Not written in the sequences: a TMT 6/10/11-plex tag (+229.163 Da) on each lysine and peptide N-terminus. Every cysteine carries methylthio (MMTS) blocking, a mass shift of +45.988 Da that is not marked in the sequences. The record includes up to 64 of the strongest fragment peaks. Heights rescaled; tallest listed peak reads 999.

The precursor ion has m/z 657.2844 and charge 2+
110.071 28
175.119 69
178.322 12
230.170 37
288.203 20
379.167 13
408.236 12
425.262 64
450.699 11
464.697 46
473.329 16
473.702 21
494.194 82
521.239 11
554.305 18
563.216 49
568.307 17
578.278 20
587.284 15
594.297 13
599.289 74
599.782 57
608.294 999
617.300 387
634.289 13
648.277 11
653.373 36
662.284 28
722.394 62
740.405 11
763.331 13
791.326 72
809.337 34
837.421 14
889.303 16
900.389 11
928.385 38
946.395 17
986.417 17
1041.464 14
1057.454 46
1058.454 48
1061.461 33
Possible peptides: {"CDS[Phospho]VEHLR": 0.99}
PTMs: phosphorylation on S3; Formula: C47[13C]4H86N14[15N]O19PS2; Calculated mass: 1312.5508 Da; Error: +2.6 ppm; Matched intensity: 66%; Backbone bonds with an ion: 7 of 7; Order not shown by the fragments: none
Matched peaks:
110.071 28 (immonium H)
175.119 69 (y1)
178.322 12 (none)
230.170 37 (tag ion)
288.203 20 (y2)
379.167 13 (b1)
408.236 12 (y3-NH3)
425.262 64 (y3)
450.699 11 (none)
464.697 46 (b6-H3PO4^2+)
473.329 16 (none)
473.702 21 (none)
494.194 82 (b2)
521.239 11 (b7-H3PO4^2+)
554.305 18 (y4)
563.216 49 (b3-H3PO4)
568.307 17 (none)
578.278 20 (none)
587.284 15 (none)
594.297 13 (none)
599.289 74 (none)
599.782 57 (none)
608.294 999 (precursor-H3PO4^2+)
617.300 387 (none)
634.289 13 (none)
648.277 11 (precursor-H2O^2+)
653.373 36 (y5)
662.284 28 (b4-H3PO4)
722.394 62 (y6-H3PO4)
740.405 11 (none)
763.331 13 (none)
791.326 72 (b5-H3PO4)
809.337 34 (none)
837.421 14 (y7-H3PO4)
889.303 16 (b5)
900.389 11 (none)
928.385 38 (b6-H3PO4)
946.395 17 (none)
986.417 17 (none)
1041.464 14 (b7-H3PO4)
1057.454 46 (none)
1058.454 48 (none)
1061.461 33 (none)

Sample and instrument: The specimen is from Mus musculus. Sample conditions: strain: C57BL/6J; material: quadriceps muscle; extract: TiO2 phosphopeptide enrichment (acetyl-lysine flow-through); sex: male; mixed groups: young, aged, aged + Corylin, pooled reference. The protease used was trypsin. Run on Orbitrap Fusion Lumos.